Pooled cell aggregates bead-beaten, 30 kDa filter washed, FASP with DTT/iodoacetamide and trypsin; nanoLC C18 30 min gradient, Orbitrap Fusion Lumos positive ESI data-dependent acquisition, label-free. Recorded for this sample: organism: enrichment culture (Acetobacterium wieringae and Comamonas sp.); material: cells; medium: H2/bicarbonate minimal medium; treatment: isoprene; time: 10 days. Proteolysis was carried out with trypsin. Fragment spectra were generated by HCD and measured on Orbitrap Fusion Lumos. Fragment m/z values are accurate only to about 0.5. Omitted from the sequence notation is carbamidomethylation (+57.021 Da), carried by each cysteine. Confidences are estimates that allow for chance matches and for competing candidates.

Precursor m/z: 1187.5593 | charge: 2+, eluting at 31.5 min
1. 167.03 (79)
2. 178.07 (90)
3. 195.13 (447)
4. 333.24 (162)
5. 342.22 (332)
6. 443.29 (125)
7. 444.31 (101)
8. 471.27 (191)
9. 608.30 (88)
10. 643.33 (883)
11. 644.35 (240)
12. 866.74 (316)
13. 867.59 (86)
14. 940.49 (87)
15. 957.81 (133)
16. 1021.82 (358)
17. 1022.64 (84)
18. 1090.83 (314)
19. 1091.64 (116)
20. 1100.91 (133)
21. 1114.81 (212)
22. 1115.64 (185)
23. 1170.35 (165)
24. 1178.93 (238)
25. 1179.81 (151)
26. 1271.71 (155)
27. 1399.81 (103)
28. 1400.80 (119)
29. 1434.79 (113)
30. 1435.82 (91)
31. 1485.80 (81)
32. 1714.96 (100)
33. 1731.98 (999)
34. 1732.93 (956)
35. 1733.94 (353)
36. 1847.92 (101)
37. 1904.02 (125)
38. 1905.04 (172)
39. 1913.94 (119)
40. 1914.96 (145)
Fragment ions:
333.24 y2 +WK
1115.64 y9
1271.71 y10 +R
1434.79 y11 +Y
1731.98 y14 +PTV
866.74 y14^2
1904.02 y16 +GD
1090.83 y18^2 +FE
195.13 b2 +GH
342.22 b3 +F
471.27 b4 +E
643.33 b6 +GD
940.49 b9 +PTV
1485.80 b13
1913.94 b17
1021.82 b18^2 +Q
1114.81 b19^2 +W
1714.96 y14-NH3
167.03 a2
443.29 a4 or y3-H2O
1178.93 p-H2O^2
644.35 b6+i
1435.82 y11+i
1732.93 y14+i
1905.04 y16+i
1914.96 b17+i
Candidate sequences:
* GHFEGDPTVYRPEGELEQWK (confidence 0.99)
PTMs: none
Formula: C107H152N28O34
Monoisotopic mass: 2373.1026 Da
Precursor error: +0.6 ppm
Share of listed intensity explained: 80%